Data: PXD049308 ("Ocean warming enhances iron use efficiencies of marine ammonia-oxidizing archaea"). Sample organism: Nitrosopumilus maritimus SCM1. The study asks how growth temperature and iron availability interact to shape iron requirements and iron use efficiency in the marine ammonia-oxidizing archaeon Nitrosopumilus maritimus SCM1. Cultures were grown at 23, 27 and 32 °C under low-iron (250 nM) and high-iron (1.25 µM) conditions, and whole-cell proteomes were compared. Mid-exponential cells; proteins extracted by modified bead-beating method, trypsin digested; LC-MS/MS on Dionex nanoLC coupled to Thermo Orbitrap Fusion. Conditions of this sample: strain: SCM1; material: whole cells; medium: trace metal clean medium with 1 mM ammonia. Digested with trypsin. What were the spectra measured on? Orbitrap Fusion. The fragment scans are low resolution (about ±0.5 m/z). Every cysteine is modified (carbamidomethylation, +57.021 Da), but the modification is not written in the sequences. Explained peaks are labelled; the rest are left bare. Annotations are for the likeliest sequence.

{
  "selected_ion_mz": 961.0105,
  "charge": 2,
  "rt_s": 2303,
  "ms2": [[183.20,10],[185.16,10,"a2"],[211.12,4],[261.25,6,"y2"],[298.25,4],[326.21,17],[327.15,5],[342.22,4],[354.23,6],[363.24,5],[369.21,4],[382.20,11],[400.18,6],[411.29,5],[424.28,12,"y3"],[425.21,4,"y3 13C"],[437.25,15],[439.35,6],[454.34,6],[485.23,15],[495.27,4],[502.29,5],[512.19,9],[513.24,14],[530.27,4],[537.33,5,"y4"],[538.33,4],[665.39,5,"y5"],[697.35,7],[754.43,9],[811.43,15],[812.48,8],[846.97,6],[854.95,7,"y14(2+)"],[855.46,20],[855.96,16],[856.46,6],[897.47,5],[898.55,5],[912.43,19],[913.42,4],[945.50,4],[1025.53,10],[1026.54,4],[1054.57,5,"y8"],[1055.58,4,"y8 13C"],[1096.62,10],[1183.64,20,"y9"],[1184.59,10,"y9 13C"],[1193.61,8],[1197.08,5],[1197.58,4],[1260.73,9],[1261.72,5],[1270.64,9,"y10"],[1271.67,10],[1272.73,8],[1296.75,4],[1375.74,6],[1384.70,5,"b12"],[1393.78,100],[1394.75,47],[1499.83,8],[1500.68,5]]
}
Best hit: VIPLDLSENQFQIYNK (prob. 90%)
Modified residues: none
Calculated monoisotopic mass: 1919.9993 Da
Cleavages seen: 8 of 15
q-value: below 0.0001
Protein: anthranilate synthase (Nmar_0911, A9A296)
Protein positions: 11-26
Taxon: Nitrosopumilus maritimus
Measured neutral mass: 1920.006 Da
Order not fixed by the main ion series: V1-I2, P3-L6, N9-F11, N15-K16